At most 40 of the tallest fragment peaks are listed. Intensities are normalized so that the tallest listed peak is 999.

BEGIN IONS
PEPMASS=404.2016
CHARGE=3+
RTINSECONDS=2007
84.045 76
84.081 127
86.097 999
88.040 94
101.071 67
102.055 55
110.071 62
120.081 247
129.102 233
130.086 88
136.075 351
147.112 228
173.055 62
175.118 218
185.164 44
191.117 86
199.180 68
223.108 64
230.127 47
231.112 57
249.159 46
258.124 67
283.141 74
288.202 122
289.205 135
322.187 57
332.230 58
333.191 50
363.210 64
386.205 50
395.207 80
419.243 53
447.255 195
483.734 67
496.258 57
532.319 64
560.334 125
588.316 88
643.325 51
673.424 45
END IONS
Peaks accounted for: 147.112 y1 | 332.230 y3 | 447.255 y4 | 560.334 y5 | 673.424 y6 | 173.055 b2 | 129.102 y1-H2O | 130.086 y1-NH3 | 88.040 a1 | 84.081 immonium K-NH3 | 86.097 immonium L/I | 136.075 immonium Y
Candidate sequences:
  DGDSYIIN(deam)GKK (99%)
Modifications: deamidation on N8; Molecular formula: C52H83N13O20; Calculated monoisotopic mass: 1209.5877 Da; Precursor mass error: -3.9 ppm; Intensity explained: 54%; Cleavages seen: 6 of 10; Protein: Acyl-CoA dehydrogenase family member 11 (ACAD11, Q0P5G8); Location: 527-537; Neutral mass: 1209.583 Da; Order not fixed by the main ion series: D1-G2, D3-Y5, G9-K10

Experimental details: Taxonomy: Bos taurus. The sample: strain: German Holstein; material: kidney cortex and medulla; medium: total mixed ration, 15% crude protein. Digested with trypsin. The mass spectrometer was Q Exactive HF.